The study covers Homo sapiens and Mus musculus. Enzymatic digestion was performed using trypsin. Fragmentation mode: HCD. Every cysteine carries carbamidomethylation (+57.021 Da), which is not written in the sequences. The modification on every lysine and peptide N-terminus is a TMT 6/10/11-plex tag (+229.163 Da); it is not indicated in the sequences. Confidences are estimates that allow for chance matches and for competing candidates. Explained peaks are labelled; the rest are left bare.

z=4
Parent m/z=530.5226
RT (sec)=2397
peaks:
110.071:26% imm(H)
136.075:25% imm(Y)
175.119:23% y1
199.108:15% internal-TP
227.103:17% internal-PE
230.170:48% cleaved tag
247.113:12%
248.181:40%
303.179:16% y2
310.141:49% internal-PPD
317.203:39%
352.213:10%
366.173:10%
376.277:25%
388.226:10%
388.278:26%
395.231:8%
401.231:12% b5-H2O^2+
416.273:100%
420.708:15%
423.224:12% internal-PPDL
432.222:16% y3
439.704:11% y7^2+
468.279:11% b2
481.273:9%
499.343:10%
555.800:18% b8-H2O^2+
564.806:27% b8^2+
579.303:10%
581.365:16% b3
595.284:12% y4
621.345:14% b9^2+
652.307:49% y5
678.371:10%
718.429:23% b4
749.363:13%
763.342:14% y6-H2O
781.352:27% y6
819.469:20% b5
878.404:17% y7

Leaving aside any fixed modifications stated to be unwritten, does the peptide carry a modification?
No, none.

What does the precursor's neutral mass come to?
Mass (neutral) 2118.061 Da, computed as (m/z − 1.00728) × 4.

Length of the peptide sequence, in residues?
16 residues long.

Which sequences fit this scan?
THLHTPPDLPEGYEQR - very high, 99%

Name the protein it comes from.
E3 ubiquitin-protein ligase SMURF2 (SMURF2, Q9HAU4, Homo sapiens), residues 245 to 260; the same sequence is also encoded elsewhere (other genes: 1).

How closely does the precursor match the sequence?
Calc. m/z 530.5247, error -4.0 ppm.

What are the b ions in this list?
b2, b3, b4, b5, b8 and b9.